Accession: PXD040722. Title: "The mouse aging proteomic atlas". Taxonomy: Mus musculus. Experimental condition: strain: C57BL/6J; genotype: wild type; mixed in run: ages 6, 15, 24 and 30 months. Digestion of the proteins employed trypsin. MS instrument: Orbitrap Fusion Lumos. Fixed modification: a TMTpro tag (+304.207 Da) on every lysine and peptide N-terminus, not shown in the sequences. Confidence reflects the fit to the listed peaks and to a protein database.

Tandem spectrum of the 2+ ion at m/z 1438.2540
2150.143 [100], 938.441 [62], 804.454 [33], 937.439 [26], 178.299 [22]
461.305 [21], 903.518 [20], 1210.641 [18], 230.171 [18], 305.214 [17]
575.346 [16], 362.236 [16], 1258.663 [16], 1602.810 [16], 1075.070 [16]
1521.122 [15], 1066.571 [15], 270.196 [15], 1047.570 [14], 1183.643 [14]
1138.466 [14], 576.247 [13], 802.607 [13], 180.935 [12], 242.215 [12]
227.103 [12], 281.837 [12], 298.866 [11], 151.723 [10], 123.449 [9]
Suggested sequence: GVNTGAVGSYIYDKDPEGTVQP (very likely)
PTMs: only the fixed ones
Monoisotopic mass: 2874.4896 Da
Matched intensity: 32%
Bonds covered: 8 of 21
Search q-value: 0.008
Species: Mus musculus
Precursor neutral mass: 2874.493 Da
Peak labels: 804.454 -> b_6, 461.305 -> b_2, 903.518 -> b_7, 1210.641 -> b_10, 305.214 -> tag ion, 575.346 -> b_3, 362.236 -> b_1, 1075.070 -> b_15^2, 1066.571 -> b_15-NH3^2, 1047.570 -> b_9, 227.103 -> y_2-NH3